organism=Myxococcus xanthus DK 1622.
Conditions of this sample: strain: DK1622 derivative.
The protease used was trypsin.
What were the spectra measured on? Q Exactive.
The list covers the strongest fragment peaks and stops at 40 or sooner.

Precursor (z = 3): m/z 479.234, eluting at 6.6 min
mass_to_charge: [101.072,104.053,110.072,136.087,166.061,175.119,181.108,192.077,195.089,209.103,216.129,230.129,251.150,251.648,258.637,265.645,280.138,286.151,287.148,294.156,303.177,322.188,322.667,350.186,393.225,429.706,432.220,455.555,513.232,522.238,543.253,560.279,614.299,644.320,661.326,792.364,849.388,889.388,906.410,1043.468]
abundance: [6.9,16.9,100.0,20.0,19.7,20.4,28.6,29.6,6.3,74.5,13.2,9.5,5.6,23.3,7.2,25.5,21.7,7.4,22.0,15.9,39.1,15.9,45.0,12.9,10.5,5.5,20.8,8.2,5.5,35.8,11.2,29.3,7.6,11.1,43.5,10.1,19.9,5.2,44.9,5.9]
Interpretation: AHALHGGMTQEQR - 99%
Modified residues: none
Molecular formula: C58H94N22O19S
Explained intensity: 80%
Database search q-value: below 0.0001
Protein match: DEAD-box ATP-dependent RNA helicase RhpA (deaD, Q1D5I0)
Position in protein: 315-327
Measured neutral mass: 1434.680 Da
Peak labels:
y1	175.119
y2	303.177
y3	432.220
y4	560.279
y5	661.326
y6	792.364
y7	849.388
y8	906.410
y9	1043.468
y9++	522.238
y11++	614.299
y12+++	455.555
b2	209.103
b3	280.138
b4	393.225
b5++	265.645
b6++	294.156
b7++	322.667
y2-NH3	286.151
y4-NH3	543.253
y8-NH3	889.388
y9-H2O++	513.232
b9-H2O++	429.706
a2	181.108
int. HG	195.089
int. LH	251.150
int. HAL	322.188
imm(Q)	101.072
imm(M)	104.053
imm(H)	110.072